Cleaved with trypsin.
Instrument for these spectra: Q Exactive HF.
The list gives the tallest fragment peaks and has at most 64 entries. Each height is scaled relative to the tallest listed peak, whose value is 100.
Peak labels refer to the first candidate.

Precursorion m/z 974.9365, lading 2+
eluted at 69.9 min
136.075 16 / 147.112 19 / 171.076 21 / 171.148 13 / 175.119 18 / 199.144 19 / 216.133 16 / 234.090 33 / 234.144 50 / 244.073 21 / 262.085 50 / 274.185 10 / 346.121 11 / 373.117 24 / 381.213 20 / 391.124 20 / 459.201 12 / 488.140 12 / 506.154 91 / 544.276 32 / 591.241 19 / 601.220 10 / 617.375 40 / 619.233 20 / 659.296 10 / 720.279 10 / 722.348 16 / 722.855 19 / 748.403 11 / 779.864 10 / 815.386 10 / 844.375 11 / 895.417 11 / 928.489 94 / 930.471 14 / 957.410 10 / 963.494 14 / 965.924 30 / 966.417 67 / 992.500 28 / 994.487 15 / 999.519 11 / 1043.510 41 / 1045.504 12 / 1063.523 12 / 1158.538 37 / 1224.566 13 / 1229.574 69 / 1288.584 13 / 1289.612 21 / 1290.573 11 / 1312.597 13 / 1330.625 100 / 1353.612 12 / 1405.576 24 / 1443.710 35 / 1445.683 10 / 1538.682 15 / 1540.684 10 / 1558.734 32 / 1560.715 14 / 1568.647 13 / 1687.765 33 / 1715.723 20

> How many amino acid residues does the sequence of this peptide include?
It has 16 residues.

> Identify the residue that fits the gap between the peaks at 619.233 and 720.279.
Delta = 101.046; match: threonine (T) (residue mass 101.048).

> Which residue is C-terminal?
K, that is, lysine.

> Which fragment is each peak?
  136.075 imm. Y
  147.112 y1
  216.133 y2-H2O
  234.090 a2
  234.144 y2
  244.073 b2-H2O
  262.085 b2
  346.121 int. TED
  373.117 b3-H2O
  381.213 y3
  391.124 b3
  488.140 b4-H2O
  506.154 b4
  544.276 y4
  591.241 a5
  601.220 b5-H2O
  619.233 b5
  659.296 y5
  720.279 b6
  722.348 y12++
  722.855 y12++ 13C
  779.864 y13++
  928.489 y7
  965.924 precursor-H2O++
  966.417 precursor-NH3++
  1043.510 y8
  1158.538 y9
  1229.574 y10
  1290.573 b11
  1312.597 y11-H2O
  1330.625 y11
  1405.576 b12
  1443.710 y12
  1558.734 y13
  1568.647 b13
  1687.765 y14
  1715.723 b14

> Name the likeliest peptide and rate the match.
1. C[Carbamidomethyl]TEDLTADDLRDYFSK (very strong)

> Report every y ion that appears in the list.
y1, y2, y3, y4, y5, y7, y8, y9, y10, y11, y12, y13 and y14.